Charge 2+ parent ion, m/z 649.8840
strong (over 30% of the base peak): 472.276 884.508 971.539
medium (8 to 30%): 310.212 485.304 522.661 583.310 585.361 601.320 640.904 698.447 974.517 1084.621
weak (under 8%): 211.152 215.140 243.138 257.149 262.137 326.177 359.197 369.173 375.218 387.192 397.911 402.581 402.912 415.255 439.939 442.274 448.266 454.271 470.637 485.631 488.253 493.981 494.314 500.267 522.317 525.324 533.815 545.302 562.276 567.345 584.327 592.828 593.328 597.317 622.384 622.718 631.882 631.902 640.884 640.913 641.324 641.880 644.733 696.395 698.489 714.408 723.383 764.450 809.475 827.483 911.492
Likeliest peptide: LTLSGELLPLDK, toss-up or LTLSGEILPLDK, toss-up
Leucine and isoleucine cannot be told apart here.
Peak identities (first sequence): 262.137 -> y2+ +DK; 375.218 -> y3+ +L; 585.361 -> y5+ +LP; 698.447 -> y6+ +L; 884.508 -> y8+ +GE; 971.539 -> y9+ +S; 1084.621 -> y10+ +L; 593.328 -> y11++ +T; 215.140 -> b2+ +LT; 415.255 -> b4+ +LS; 472.276 -> b5+ +G; 601.320 -> b6+ +E; 714.408 -> b7+ +L; 827.483 -> b8+ +L; 567.345 -> y5-H2O+; 533.815 -> y10-H2O++; 584.327 -> y11-H2O++; 310.212 -> b3-H2O+; 454.271 -> b5-H2O+; 583.310 -> b6-H2O+; 696.395 -> b7-H2O+; 809.475 -> b8-H2O+; 640.884 -> prec-H2O++

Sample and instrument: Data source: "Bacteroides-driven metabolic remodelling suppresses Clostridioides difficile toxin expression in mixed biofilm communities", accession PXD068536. This sample is of Phocaeicola dorei CL02T00C15 origin. Experimental condition: strain: CL02T00C15; medium: SAB+ broth. The proteins had been digested by trypsin. MS used: timsTOF Pro.